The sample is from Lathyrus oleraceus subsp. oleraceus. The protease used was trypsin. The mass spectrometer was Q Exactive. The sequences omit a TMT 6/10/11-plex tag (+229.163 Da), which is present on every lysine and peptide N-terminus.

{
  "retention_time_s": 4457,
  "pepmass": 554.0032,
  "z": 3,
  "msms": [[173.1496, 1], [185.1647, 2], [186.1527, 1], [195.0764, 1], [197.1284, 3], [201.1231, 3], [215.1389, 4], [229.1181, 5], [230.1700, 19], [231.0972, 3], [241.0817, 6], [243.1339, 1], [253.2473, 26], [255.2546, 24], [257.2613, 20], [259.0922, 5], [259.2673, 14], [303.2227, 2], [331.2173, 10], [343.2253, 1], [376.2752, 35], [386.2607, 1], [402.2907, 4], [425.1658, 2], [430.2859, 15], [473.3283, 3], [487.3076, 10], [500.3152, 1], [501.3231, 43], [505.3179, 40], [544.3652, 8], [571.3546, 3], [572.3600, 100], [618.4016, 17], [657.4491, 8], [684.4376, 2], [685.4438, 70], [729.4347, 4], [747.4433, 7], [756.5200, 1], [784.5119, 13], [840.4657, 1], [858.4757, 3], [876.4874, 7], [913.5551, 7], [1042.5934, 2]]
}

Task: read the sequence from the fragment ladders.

From precursor m/z 554.0032 and charge 3+, the neutral mass comes to 1658.988 Da.

Starting from water plus a proton (19.018), the y series reads from the C-terminus:
y1 376.2752: +357.2574 = K(+229.16)
y2 505.3179: +129.0427 = E
y3 618.4016: +113.0837 = L/I
y4 747.4433: +129.0417 = E
y5 876.4874: +129.0441 = E
Beyond the last y ion, up to the whole peptide (MH+): 783.51 = an open gap

We read the b series from the N-terminus, starting from a proton (1.007):
b1 331.2173: +330.2100 = T with the terminal +229.16
b2 430.2859: +99.0686 = V
b3 501.3231: +71.0372 = A
b4 572.3600: +71.0369 = A
b5 685.4438: +113.0838 = L/I
b6 784.5119: +99.0681 = V
b7 913.5551: +129.0432 = E
b8 1042.5934: +129.0383 = E
Subtracting water and the last b ion from MH+: 599.39 = an open gap

Peptide match TVAALVEELEK; calc. mass 1658.986 Da. Caveat: nothing in these steps tells L from I.

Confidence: near certain, 99%
Fragment assignments: 376.2752 is y1 | 505.3179 is y2 | 618.4016 is y3 | 747.4433 is y4 | 876.4874 is y5 | 331.2173 is b1 | 430.2859 is b2 | 501.3231 is b3 | 572.3600 is b4 | 685.4438 is b5 | 784.5119 is b6 | 913.5551 is b7 | 1042.5934 is b8 | 487.3076 is y2-H2O | 729.4347 is y4-H2O | 858.4757 is y5-H2O | 303.2227 is a1 | 402.2907 is a2 | 473.3283 is a3 | 544.3652 is a4 | 657.4491 is a5 | 756.5200 is a6 | 201.1231 is int(VE-CO) | 215.1389 is int(EL-CO) | 229.1181 is int(VE) | 231.0972 is int(EE-CO) | 241.0817 is int(EE-H2O) | 243.1339 is int(EL) | 259.0922 is int(EE) | 230.1700 is intact tag